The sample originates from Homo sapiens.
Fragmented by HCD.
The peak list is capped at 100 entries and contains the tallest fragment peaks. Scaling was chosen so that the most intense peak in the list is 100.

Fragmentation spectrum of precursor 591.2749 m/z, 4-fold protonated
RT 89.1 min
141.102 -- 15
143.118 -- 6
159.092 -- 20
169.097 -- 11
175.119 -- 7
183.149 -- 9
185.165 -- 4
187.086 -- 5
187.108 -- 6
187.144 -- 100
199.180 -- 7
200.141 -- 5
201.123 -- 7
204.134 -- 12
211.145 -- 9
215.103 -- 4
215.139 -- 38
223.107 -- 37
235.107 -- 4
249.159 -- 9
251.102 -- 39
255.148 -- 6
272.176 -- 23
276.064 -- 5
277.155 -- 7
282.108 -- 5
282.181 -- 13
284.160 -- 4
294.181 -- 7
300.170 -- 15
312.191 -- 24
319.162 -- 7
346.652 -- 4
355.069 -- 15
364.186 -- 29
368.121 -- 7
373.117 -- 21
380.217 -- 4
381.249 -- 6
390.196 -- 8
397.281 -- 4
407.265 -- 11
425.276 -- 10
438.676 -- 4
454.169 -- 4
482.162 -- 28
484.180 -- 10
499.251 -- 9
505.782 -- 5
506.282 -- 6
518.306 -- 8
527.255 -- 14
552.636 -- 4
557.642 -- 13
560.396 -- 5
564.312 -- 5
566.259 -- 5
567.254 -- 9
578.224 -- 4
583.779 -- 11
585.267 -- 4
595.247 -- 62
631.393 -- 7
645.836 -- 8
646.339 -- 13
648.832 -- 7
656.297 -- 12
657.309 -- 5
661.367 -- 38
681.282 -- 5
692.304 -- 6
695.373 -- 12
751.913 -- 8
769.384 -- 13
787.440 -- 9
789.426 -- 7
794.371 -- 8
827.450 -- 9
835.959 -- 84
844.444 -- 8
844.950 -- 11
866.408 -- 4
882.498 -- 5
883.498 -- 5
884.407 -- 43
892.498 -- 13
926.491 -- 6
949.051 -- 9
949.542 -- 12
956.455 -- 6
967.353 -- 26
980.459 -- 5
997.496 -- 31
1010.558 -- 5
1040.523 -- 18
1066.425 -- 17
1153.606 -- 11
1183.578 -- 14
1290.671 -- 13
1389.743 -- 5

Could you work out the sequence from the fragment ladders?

From precursor m/z 591.2749 and charge 4+, the neutral mass comes to 2361.070 Da.

y series | from C-terminus | start H2O + H+ (19.018):
y2 204.134: +185.116 = tentatively G + K, order unknown
y3 319.162: +115.028 = D
y4 390.196: +71.034 = A
y5 527.255: +137.059 = H
y6 656.297: +129.042 = E
y7 769.384: +113.087 = L/I
y8 884.407: +115.023 = D
y9 997.496: +113.089 = L/I
y10 1183.578: +186.082 = W
Beyond the last y ion, up to the whole peptide (MH+): 1178.50 = a gap, left open

The b-ion series, read from the N-terminus, with a start of 1.007 (one proton):
b? 368.121: +367.114 = a gap, left open
b? 482.162: +114.041 = N
b? 595.247: +113.085 = L/I
b? 692.304: +97.057 = P
b? 967.353: +275.049 = tentatively C(+57.02) + D, order unknown
b? 1066.425: +99.072 = V

Between the cleavages of b 1066.425 and y 1183.578, by the precursor mass: 113.08 = L/I

Partial sequence: {367.114}NLP{275.049}VLWLDLEHAD{185.116}. I and L are not distinguished.

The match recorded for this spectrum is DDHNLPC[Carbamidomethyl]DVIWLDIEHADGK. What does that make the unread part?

The gap of 367.114 is DDH, calculated 367.113.
The gap of 275.049 is C[Carbamidomethyl]D, calculated 275.058.
The gap of 185.116 is GK, calculated 185.116.
The whole peptide comes to 2361.070 Da, against 2361.070 measured.

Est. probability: 0.99
Fragment ions: 159.09 = immonium W, 187.09 = y4-NH3²⁺, 187.11 = y2-NH3, 204.13 = y2, 319.16 = y3, 346.65 = b6²⁺, 368.12 = b3, 373.12 = internal PC[Carbamidomethyl]D, 390.20 = y4, 454.17 = a4, 482.16 = b4, 484.18 = b8²⁺, 499.25 = y9²⁺, 527.26 = y5, 567.25 = a5, 578.22 = b5-NH3, 583.78 = y10-NH3²⁺, 585.27 = internal PC[Carbamidomethyl]DVI, 595.25 = b5, 648.83 = y11²⁺, 656.30 = y6, 692.30 = b6, 769.38 = y7, 866.41 = y8-H2O, 884.41 = y8, 967.35 = b8, 980.46 = y9-NH3, 997.50 = y9, 1066.43 = b9, 1183.58 = y10